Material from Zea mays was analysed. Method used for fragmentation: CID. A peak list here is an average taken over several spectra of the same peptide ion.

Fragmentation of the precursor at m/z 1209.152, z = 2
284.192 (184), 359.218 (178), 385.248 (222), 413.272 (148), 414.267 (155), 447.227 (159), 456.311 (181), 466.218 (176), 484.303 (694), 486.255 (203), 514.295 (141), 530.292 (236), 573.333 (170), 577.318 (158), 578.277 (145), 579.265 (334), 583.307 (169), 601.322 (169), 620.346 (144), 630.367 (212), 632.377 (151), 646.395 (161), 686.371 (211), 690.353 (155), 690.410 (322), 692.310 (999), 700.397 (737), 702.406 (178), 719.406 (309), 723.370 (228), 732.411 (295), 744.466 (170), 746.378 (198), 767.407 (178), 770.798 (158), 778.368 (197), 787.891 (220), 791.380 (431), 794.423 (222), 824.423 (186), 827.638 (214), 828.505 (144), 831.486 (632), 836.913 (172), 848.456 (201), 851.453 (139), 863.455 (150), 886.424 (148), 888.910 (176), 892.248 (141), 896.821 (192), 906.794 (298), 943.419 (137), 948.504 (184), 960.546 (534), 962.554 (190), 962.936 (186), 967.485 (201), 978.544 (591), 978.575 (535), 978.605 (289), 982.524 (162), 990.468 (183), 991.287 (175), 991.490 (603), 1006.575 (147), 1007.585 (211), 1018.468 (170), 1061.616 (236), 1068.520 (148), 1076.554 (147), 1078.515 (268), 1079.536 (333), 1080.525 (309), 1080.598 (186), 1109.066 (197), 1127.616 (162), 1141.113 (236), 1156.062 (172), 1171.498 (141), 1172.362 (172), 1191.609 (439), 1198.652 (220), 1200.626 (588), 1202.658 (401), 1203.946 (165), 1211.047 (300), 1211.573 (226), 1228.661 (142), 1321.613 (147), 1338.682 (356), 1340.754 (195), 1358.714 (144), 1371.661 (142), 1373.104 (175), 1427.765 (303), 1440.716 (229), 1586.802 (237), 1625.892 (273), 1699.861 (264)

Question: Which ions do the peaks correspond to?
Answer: {"692.310": "y6+", "700.397": "b7-H2O+", "484.303": "b5+", "831.486": "b8+", "991.490": "y9+", "1200.626": "p-NH3++", "978.575": "b9+", "960.546": "b9-H2O+", "1191.609": "y11+", "791.380": "y7+", "1338.682": "y12+", "1079.536": "y10+ 13C", "1080.525": "y10+ 13C2", "1078.515": "y10+", "1699.861": "y15+", "1586.802": "y14+", "1061.616": "b10-H2O+", "385.248": "b4+", "967.485": "y17++", "1109.066": "y20++", "284.192": "int(LAV)", "456.311": "a5+", "886.424": "y8-H2O+", "1321.613": "y12-NH3+", "578.277": "y5+"}

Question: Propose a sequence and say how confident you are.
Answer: ISLAVSFLFTFLSSLVNNESTK
Certainty: 99%

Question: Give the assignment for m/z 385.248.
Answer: m/z 385.248 is b4+: the first 4 residues (ISLA), charge 1+.

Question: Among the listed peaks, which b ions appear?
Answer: b4, b5, b8 and b9.

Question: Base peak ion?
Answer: mz=692.310; ion=y6+; description=the last 6 residues (NNESTK), charge 1+

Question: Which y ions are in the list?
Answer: y5, y6, y7, y9, y10, y11, y12, y14, y15, y17 and y20.